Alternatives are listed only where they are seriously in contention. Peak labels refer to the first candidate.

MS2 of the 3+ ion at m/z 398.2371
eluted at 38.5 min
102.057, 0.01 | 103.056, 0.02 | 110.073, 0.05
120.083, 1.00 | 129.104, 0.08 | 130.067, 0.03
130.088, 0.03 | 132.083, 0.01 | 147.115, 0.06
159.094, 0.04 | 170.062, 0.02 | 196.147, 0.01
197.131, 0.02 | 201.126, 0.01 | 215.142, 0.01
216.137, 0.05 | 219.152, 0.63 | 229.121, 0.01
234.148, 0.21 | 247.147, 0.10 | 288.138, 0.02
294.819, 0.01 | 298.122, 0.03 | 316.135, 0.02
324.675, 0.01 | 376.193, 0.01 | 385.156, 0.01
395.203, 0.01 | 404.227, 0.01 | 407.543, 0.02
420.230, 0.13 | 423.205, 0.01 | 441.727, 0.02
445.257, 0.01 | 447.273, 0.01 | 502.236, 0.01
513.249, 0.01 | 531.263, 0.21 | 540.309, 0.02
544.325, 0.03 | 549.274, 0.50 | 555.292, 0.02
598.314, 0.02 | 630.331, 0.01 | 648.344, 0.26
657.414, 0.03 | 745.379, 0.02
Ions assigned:
445.257 → y4
544.325 → y5
657.414 → y6
447.273 → y8^2
540.309 → y10^2
110.073 → imm. H
Interpretation: IADVHIVGNVR
Chance of being right: 85%
Runners-up: none of these (confidence 15%)
Molecular formula: C52H89N17O15
Explained intensity: 4%
Bonds covered: 5 of 10
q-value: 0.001
Protein match: Transcriptional regulatory protein (RAK27_14210, A0AAW9K4Z9)
Protein's organism: Carnobacterium maltaromaticum
Observed mass: 1191.689 Da

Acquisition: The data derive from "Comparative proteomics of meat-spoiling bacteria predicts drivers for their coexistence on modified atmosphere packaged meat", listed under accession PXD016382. Peptides were produced with trypsin as the protease. The measurements used Q Exactive HF-X as the mass spectrometer and HCD for fragmentation.